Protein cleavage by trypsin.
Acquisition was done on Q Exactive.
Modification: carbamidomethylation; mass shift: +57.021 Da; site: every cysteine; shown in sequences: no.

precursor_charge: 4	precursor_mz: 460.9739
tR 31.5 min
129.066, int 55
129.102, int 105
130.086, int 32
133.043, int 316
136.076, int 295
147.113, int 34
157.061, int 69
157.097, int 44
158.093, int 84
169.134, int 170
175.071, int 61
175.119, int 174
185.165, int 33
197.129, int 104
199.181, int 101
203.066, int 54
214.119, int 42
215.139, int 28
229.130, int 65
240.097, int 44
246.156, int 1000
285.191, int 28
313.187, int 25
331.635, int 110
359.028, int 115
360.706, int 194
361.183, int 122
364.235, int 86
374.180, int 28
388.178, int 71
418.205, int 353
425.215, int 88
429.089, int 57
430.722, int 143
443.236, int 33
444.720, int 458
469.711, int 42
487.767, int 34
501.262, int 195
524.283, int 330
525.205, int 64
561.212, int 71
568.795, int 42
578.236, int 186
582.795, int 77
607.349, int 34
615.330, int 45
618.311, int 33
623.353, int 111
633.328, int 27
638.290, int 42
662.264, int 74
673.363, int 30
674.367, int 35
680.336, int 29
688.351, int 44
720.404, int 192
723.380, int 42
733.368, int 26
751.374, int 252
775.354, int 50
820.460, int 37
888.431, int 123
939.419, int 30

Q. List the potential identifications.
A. LIHSDNAHIYVCGDAR (99%)

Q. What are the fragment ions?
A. y1 (175.119); y2 (246.156); y3 (361.183); y4 (418.205); y5 (578.236); b3 (364.235); b6 (680.336); b7 (751.374); b8 (888.431); b8(2+) (444.720); b9(2+) (501.262); b10(2+) (582.795); y1-NH3 (158.093); y2-NH3 (229.130); y5-NH3 (561.212); b7-H2O (733.368); a2 (199.181); a7 (723.380); int(SD-CO) (175.071); int(SD) (203.066); imm. C(cam) (133.043); imm. Y (136.076)

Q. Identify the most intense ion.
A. The peak at m/z 246.156 is assigned to y2, which represents the last 2 residues (AR), charge 1+.

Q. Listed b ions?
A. b3, b6, b7, b8, b9 and b10.

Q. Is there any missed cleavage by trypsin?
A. Missed cleavages: none.

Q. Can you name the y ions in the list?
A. y1, y2, y3, y4 and y5.